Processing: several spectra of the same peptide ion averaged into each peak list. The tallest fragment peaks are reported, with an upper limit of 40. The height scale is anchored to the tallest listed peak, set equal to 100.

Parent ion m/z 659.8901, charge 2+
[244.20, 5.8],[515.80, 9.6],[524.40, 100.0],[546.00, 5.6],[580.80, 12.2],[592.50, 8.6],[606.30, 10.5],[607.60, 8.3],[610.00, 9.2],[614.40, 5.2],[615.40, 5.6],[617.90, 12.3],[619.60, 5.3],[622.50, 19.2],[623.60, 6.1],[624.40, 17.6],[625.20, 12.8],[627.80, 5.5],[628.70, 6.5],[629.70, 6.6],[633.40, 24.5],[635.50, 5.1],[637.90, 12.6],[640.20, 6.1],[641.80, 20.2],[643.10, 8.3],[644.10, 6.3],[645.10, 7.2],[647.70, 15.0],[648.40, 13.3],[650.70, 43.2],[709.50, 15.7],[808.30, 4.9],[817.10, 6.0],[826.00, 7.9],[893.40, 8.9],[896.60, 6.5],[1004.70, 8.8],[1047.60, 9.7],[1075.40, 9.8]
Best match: ASLPLQSPPLAPK - secure, 99%
Mods: none | Formula: C61H103N15O17 | Monoisotopic mass: 1317.7656 Da | Order not fixed by the main ion series: P4-Q6, P8-L10, P12-K13
Ions assigned:
[244.20, 5.8] none,[515.80, 9.6] none,[524.40, 100.0] y(10)(2+),[546.00, 5.6] none,[580.80, 12.2] y(11)(2+),[592.50, 8.6] b(6)-H2O,[606.30, 10.5] none,[607.60, 8.3] none,[610.00, 9.2] none,[614.40, 5.2] none,[615.40, 5.6] y(12)-H2O(2+),[617.90, 12.3] none,[619.60, 5.3] none,[622.50, 19.2] y(6),[623.60, 6.1] y(6) 13C,[624.40, 17.6] y(12)(2+),[625.20, 12.8] none,[627.80, 5.5] none,[628.70, 6.5] none,[629.70, 6.6] none,[633.40, 24.5] none,[635.50, 5.1] none,[637.90, 12.6] none,[640.20, 6.1] none,[641.80, 20.2] none,[643.10, 8.3] none,[644.10, 6.3] none,[645.10, 7.2] none,[647.70, 15.0] none,[648.40, 13.3] none,[650.70, 43.2] prec-H2O(2+),[709.50, 15.7] y(7),[808.30, 4.9] none,[817.10, 6.0] none,[826.00, 7.9] none,[893.40, 8.9] none,[896.60, 6.5] none,[1004.70, 8.8] b(10),[1047.60, 9.7] y(10),[1075.40, 9.8] b(11)

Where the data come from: Sample organism: Schizosaccharomyces pombe. Fragmentation by CID. Fragment m/z values are accurate only to about 0.5.